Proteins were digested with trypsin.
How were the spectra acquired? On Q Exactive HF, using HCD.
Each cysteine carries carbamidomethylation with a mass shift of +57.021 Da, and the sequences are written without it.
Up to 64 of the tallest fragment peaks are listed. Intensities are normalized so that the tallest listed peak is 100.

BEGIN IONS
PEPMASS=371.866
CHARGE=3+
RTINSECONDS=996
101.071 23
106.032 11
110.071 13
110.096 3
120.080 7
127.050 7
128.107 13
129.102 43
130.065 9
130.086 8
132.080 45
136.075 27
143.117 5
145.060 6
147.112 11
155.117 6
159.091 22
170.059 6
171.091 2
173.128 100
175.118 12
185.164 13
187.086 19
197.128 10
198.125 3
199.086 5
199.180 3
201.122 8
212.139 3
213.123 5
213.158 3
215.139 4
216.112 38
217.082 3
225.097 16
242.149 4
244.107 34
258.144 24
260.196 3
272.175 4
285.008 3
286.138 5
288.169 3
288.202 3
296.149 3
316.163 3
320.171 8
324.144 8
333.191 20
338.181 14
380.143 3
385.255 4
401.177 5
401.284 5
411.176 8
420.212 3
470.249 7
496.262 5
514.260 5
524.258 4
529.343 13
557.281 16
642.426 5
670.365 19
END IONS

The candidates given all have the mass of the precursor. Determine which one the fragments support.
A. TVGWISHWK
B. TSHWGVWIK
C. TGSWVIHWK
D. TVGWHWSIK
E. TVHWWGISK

TVGWISHWK, choice A. Tally of matched b and y ions: 7 for A, 2 for B, 3 for C, 5 for D and 4 for E.

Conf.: high, 99%
Assigned peaks: y1+ = 147.112, y2+ = 333.191, y3+ = 470.249, y4+ = 557.281, y5+ = 670.365, y8+++ = 338.181, b2+ = 201.122, b3+ = 258.144, y1-H2O+ = 129.102, y1-NH3+ = 130.086, y2-NH3+ = 316.163, y6-NH3++ = 420.212, a2+ = 173.128, int(SHW) = 411.176, int(WISH) = 524.258, Imm-H = 110.071, Imm-W = 159.091